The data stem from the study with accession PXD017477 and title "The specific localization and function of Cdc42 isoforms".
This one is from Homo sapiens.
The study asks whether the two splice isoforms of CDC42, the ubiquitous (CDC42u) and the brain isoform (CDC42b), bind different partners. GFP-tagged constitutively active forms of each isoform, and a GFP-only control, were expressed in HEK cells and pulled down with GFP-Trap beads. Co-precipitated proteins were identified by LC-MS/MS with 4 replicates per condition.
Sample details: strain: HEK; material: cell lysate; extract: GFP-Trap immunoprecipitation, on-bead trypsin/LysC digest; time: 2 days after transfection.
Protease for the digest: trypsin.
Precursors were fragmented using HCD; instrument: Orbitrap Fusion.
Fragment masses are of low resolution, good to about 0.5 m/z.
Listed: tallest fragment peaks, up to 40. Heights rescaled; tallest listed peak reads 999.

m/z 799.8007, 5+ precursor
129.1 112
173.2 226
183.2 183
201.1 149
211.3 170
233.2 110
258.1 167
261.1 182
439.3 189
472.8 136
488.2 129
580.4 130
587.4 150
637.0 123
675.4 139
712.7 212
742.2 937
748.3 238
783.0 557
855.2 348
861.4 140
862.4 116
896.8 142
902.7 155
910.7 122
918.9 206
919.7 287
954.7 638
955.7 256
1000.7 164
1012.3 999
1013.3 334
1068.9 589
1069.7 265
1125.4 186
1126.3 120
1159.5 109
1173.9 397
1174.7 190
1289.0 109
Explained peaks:
| m/z | ion |
|---|---|
| 233.2 | a2 |
| 261.1 | b2 |
| 675.4 | y17 3+ |
| 742.2 | y12 2+ |
| 748.3 | b7 |
| 783.0 | y20 3+ |
| 855.2 | y14 2+ |
| 861.4 | b8 |
| 902.7 | y23 3+ |
| 954.7 | y16 2+ |
| 1012.3 | y17 2+ |
| 1068.9 | y18 2+ |
| 1125.4 | y19 2+ |
| 1159.5 | b11-H2O or y30 3+ |
| 1173.9 | y20 2+ |
| 1289.0 | y22 2+ or y34 3+ |
Candidate: MEDGSLDITQSIEDDPLLDAQLLPHHSLQAHFRPR
Reliability: fairly high
Chemical formula: C173H272N50O57S
Theoretical neutral mass: 3993.9643 Da
Intensity explained: 58%
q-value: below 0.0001
Organism: Homo sapiens
Measured neutral mass: 3993.967 Da
Order taken from the database: M1-E2, D3-D7, T9-I12, E13-D15, A20-Q21, P24-R35